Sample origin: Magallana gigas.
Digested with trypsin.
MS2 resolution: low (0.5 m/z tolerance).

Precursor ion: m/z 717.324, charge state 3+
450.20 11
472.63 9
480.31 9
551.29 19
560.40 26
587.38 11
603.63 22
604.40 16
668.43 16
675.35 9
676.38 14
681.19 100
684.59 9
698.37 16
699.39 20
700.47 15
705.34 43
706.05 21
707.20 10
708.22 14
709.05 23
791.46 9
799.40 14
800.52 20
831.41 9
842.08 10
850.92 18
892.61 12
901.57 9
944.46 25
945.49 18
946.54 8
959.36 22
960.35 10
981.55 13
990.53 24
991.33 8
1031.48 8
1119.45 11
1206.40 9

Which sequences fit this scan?
1) AVATHTSYLSC(cam)C(cam)TFTTSDK 0.99

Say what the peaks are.
560.40 (y9^2+) | 944.46 (b9) | 990.53 (y17^2+) | 603.63 (y10^2+ or y15^3+) | 959.36 (y8) | 800.52 (b14^2+) | 551.29 (y5) | 945.49 (b9 M+1) | 850.92 (b15^2+) | 698.37 (y6) | 668.43 (b7) | 799.40 (y7) | 676.38 (b12^2+) | 981.55 (y17-H2O^2+) | 892.61 (b16-H2O^2+) | 450.20 (y4) | 587.38 (b11-H2O^2+) | 1119.45 (y9) | 960.35 (y8 M+1) | 842.08 (b15-H2O^2+) | 480.31 (b5) | 901.57 (b16^2+) | 791.46 (b14-H2O^2+) | 1206.40 (y10) | 831.41 (b8) | 472.63 (b9^2+)

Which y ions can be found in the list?
y4, y5, y6, y7, y8, y9, y10 and y17.

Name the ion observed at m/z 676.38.
Identity of m/z 676.38: b12^2+ - the first 12 residues (AVATHTSYLSCC), charge 2+.

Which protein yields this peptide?
Guanine nucleotide-binding protein subunit beta-5 (CGI_10024781, K1RF07), residues 149 to 167; number of other genes with the same peptide: 1.